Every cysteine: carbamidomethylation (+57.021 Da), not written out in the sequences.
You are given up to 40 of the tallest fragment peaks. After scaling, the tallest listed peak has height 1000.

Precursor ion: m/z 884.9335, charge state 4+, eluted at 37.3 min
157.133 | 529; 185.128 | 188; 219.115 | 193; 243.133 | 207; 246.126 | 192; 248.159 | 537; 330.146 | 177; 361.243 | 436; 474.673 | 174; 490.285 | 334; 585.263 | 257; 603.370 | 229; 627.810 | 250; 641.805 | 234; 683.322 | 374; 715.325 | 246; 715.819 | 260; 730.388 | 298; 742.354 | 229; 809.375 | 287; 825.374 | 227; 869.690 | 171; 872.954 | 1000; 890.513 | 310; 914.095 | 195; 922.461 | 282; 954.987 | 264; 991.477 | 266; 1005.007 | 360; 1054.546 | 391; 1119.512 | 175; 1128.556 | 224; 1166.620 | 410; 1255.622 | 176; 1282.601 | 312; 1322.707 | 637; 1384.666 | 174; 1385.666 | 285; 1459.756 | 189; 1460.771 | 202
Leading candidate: AIEHKDDLSCLM(ox)VTYPSTHGVFESSIIEITK - 0.99
Modifications: oxidation on M12; Formula: C155H246N38O52S2; Calculated mass: 3535.7215 Da; Mass error: -4.7 ppm; Matched intensity: 70%; From protein: Glycine dehydrogenase (decarboxylating) (gcvP, A5FMT0); Species: Flavobacterium johnsoniae; Residues whose order the peaks leave open: A1-I2, E3-D7, S9-C10, T14-Y15, P16-T18, G20-V21, F22-E23, S24-I26, T30-K31
What each peak is:
248.16: y2 +TK
361.24: y3 +I
490.29: y4 +E
603.37: y5 +I
890.51: y8 +SSI
1166.62: y10 +FE
1322.71: y12 +GV
1459.76: y13 +H
730.39: y13++
872.95: y16++ +PST
1005.01: y18++ +TY
1054.55: y19++ +V
185.13: b2 +AI
809.38: b7
922.46: b8 +L
585.26: b10++ +SC
1282.60: b11 +L
641.81: b11++
715.33: b12++ +M(ox)
1255.62: y22-H2O++
991.48: b9-H2O
157.13: a2
243.13: int. IE
1460.77: y13 isotope

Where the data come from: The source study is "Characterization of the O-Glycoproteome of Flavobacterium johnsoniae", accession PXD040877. The biological source of the sample is Flavobacterium johnsoniae UW101. Experimental condition: strain: UW101; material: soluble fraction; extract: SDS-PAGE gel bands, trypsin digest. For digestion, trypsin was used. MS used: Orbitrap Fusion Lumos.